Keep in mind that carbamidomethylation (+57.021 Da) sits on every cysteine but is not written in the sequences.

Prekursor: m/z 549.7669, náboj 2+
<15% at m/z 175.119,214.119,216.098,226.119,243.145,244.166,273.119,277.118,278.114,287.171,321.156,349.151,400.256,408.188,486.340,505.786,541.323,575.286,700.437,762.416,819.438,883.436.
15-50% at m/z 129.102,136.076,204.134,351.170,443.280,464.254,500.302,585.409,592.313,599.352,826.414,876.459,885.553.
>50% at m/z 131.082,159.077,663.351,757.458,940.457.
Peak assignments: 131.082 a(2), 663.351 y(6), 159.077 b(2), 940.457 y(9), 136.076 Imm-Y, 876.459 y(9)-CH4SO, 129.102 y(1)-H2O, 464.254 y(4), 351.170 y(3), 592.313 y(5), 599.352 y(6)-CH4SO, 204.134 y(2), 826.414 y(7), 216.098 b(3), 883.436 y(8), 273.119 b(4), 278.114 internal-GGY, 575.286 y(5)-NH3, 762.416 y(7)-CH4SO, 400.256 y(4)-CH4SO, 819.438 y(8)-CH4SO, 349.151 internal-AGGY, 287.171 y(3)-CH4SO
Putative peptide: SAGGYAQLM(ox)GK
Chance of being right: 0.99
Modifications: oxidation on M9
Chemical formula: C46H75N13O16S
Calculated monoisotopic mass: 1097.5175 Da
Intensity explained: 71%
Protein match: Large ribosomal subunit protein uL2 (rplB, A0AA86AND8)
Taxon: Sulfurospirillum multivorans
Observed mass: 1097.519 Da
Order not shown by the fragments: S1-A2, G10-K11

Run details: Organisms in this study: Sulfurospirillum multivorans and Sulfurospirillum cavolei NBRC 109482. Recorded for this sample: material: cells; extract: crude extract, short SDS gel cleanup. Digestion of the proteins employed trypsin. Run on Orbitrap Fusion, fragmented with HCD.